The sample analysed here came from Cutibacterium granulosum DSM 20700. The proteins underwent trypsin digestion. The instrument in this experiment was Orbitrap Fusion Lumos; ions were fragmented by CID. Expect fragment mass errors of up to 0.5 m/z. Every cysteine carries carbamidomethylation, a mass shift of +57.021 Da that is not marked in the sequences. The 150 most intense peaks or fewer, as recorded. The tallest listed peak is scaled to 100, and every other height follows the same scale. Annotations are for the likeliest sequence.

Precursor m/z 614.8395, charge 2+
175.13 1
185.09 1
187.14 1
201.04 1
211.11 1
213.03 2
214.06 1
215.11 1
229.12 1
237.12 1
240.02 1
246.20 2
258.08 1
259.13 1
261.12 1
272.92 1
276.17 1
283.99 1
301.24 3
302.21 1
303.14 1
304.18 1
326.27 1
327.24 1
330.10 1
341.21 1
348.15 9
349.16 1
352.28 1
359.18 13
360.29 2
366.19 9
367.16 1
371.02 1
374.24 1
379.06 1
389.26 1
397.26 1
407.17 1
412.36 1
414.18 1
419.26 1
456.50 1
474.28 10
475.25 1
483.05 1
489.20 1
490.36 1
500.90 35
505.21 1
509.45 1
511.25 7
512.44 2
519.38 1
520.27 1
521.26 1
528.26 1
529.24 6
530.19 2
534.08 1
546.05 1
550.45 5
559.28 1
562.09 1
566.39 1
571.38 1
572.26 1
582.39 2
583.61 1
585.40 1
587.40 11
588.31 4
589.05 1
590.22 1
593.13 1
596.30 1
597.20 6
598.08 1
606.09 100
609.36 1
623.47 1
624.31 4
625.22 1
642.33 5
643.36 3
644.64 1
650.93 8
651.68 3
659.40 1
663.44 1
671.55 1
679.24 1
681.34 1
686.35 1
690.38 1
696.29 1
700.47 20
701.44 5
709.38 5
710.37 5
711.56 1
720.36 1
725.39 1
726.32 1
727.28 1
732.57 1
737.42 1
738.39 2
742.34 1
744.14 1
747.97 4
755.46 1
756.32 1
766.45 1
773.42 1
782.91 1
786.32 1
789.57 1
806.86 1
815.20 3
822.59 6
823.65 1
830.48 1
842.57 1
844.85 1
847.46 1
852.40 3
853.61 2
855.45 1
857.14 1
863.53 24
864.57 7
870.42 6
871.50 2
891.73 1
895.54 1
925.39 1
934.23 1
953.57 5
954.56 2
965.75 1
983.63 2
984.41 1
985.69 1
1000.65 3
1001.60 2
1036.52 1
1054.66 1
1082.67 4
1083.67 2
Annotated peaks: 246.20: y2, 348.15: b3-18, 359.18: y3, 360.29: y3 isotope, 366.19: b3, 367.16: b3 isotope, 474.28: y4, 475.25: y4 isotope, 500.90: y8(2+), 511.25: b4-18, 512.44: b4-18 isotope, 529.24: b4, 530.19: b4 isotope, 550.45: y9(2+), 587.40: y5, 588.31: y5 isotope, 606.09: p-18(2+), 624.31: b5-18, 625.22: b5-18 isotope, 642.33: b5, 700.47: y6, 701.44: y6 isotope, 852.40: b7-18, 863.53: y7, 864.57: y7 isotope, 870.42: b7, 871.50: b7 isotope, 1000.65: y8, 1001.60: y8 isotope, 1082.67: y9-17, 1083.67: y9-17 isotope
Proposed peptide: EVHYLLDLAR, probability 99%
Monoisotopic mass: 1227.6612 Da
Explained intensity: 69%
Observed mass: 1227.664 Da